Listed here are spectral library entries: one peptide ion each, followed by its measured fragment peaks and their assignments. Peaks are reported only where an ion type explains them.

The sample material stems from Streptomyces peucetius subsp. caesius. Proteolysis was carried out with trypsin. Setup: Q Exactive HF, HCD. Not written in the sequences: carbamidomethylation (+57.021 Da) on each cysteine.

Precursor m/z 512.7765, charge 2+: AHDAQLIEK
84.045 12 Imm-E-H2O
84.081 38 Imm-K-NH3
86.097 54 Imm-L/I
101.071 12 Imm-Q
102.055 13 Imm-E
110.072 54 Imm-H
129.103 61 y(1)-H2O
130.087 28 y(1)-NH3
147.113 36 y(1)
159.077 5 internal DA-CO
181.109 37 a(2)
187.071 8 internal DA
200.102 7 internal AQ
209.103 100 b(2)
225.098 4 internal HD-CO
253.092 10 internal HD
258.146 37 y(2)-H2O
276.157 21 y(2)
306.120 11 b(3)-H2O
313.186 4 internal AQL
315.130 31 internal DAQ
324.131 23 b(3)
389.238 14 y(3)
426.269 4 internal AQLI
428.214 24 internal DAQL
452.193 6 internal HDAQ
477.259 28 y(8) 2+
502.324 10 y(4)
523.227 17 b(5)
636.311 29 b(6)
701.417 13 y(6)
731.374 5 b(7)-H2O
816.444 34 y(7)
Reliability: 99%

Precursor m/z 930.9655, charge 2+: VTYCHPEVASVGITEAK
129.103 23 y(1)-H2O
130.086 9 y(1)-NH3
136.076 18 Imm-Y
147.113 17 y(1)
200.139 9 y(2)-H2O
201.088 7 internal EA
201.123 11 b(2)
218.150 37 y(2)
227.103 6 internal PE
231.098 7 internal TE
235.119 6 internal HP
270.104 6 internal CH-CO
298.098 14 internal CH
326.171 10 internal PEV
329.183 14 y(3)-H2O
346.178 11 b(3)-H2O
347.192 9 y(3)
397.211 7 internal PEVA
448.241 30 y(4)
461.161 8 internal YCH
524.211 8 b(4)
561.324 5 y(5)
618.347 26 y(6)
633.280 38 a(5)
660.357 9 y(13)-H2O 2+
661.275 32 b(5)
669.361 9 y(13) 2+
717.408 6 y(7)
749.371 8 y(14) 2+
804.452 12 y(8)
875.485 12 y(9)
887.366 10 b(7)
921.953 8 precursor-H2O 2+
974.556 9 y(10)
986.441 13 b(8)
1057.481 12 b(9)
1103.582 7 y(11)
1126.490 8 b(10)-H2O
1144.509 7 b(10)
1182.634 6 y(12)-H2O
1200.648 100 y(12)
1225.573 10 b(11)-H2O
1243.582 7 b(11)
1300.600 22 b(12)
1337.715 12 y(13)
1413.686 9 b(13)
1497.736 6 y(14)
1643.767 6 b(15)
Reliability: 99%

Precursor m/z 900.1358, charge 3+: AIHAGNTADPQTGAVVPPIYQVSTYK
226.118 26 internal PQ
228.135 3 internal QV
230.114 8 internal QT
308.197 6 internal PPI
309.157 11 internal PQT-H2O
322.188 9 b(3)
327.166 9 internal PQT
329.183 5 internal TGAV
393.223 4 b(4)
455.223 5 internal PQTGA
471.260 5 internal PPIY
498.254 5 y(4)
549.797 6 y(9) 2+
554.289 3 internal PQTGAV
564.283 4 b(6)
580.287 3 y(5)-NH3
589.285 4 b(12) 2+
597.322 6 y(5)
598.322 39 y(10) 2+
608.786 14 b(13)-H2O 2+
617.791 11 b(13) 2+
644.306 8 b(14)-H2O 2+
644.805 10 b(14)-NH3 2+
653.312 20 b(14) 2+
665.340 4 b(7)
694.339 5 b(15)-NH3 2+
698.387 14 internal PPIYQV
702.850 7 b(15) 2+
736.369 5 b(8)
834.384 3 b(9)-NH3
851.402 49 b(9)
888.451 9 y(7)
948.446 4 b(10)
1001.525 3 y(8)
1048.515 3 a(11)
1076.508 7 b(11)
1098.588 13 y(9)
1195.635 100 y(10)
1294.709 16 y(11)
1305.626 9 b(14)
1404.672 6 b(15)
1503.760 7 b(16)
Reliability: 99%

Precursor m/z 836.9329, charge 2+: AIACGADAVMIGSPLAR
133.044 14 Imm-C(cam)
157.134 48 a(2)
175.119 22 y(1)
183.150 4 internal PL-CO
185.129 48 b(2)
204.079 5 internal AC-CO
211.145 4 internal PL
218.060 6 internal CG
232.076 15 internal AC
246.156 4 y(2)
256.165 19 b(3)
289.097 27 internal ACG
345.159 4 internal IAC
360.133 12 internal ACGA
404.124 19 internal CGAD
439.265 7 y(4)-NH3
456.293 26 y(4)
543.325 18 y(5)
600.347 88 y(6)
659.289 5 b(7)
713.432 49 y(7)
730.313 7 b(8)
829.391 3 b(9)
844.472 100 y(8)
943.542 52 y(9)
1014.578 47 y(10)
1129.603 48 y(11)
1200.641 17 y(12)
1257.661 48 y(13)
1417.686 17 y(14)
1488.732 15 y(15)
Reliability: 99%